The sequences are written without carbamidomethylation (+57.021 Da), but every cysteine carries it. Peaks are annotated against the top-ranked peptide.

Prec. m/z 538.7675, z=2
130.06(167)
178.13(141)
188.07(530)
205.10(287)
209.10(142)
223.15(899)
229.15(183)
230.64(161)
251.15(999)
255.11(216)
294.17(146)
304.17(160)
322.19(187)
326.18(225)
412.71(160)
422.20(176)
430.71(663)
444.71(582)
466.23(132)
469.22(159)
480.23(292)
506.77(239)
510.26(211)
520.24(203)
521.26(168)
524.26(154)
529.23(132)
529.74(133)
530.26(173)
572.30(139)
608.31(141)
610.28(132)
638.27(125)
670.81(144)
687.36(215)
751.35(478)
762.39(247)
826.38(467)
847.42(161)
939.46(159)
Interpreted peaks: y3 326.18; y6 608.31; y8 826.38; y9 939.46; b2 251.15; b3 322.19; b4 469.22; b7 751.35; b8²⁺ 444.71; b9²⁺ 480.23; y5-NH3 520.24; y8-CH4SO 762.39; b3-H2O 304.17; b7-CH4SO 687.36; a2 223.15; precursor-CH4SO²⁺ 506.77; precursor-NH3²⁺ 530.26; int. HA 209.10
Match: HLAM[Oxidation]APNHAV, firm
PTMs: oxidation on M4
Elemental formula: C46H73N15O13S
Theoretical neutral mass: 1075.5233 Da
Bond coverage: 7 of 9
Protein match: Lactotransferrin (LTF, P02788)
Protein positions: 609-618
Taxon: Homo sapiens
Neutral mass: 1075.520 Da

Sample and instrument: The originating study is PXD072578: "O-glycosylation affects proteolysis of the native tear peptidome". Sample species: Homo sapiens. The sample: material: tear fluid; extract: endogenous peptides (10 kDa filtrate). Protease: none. Note that the data were acquired on Orbitrap Eclipse with HCD fragmentation.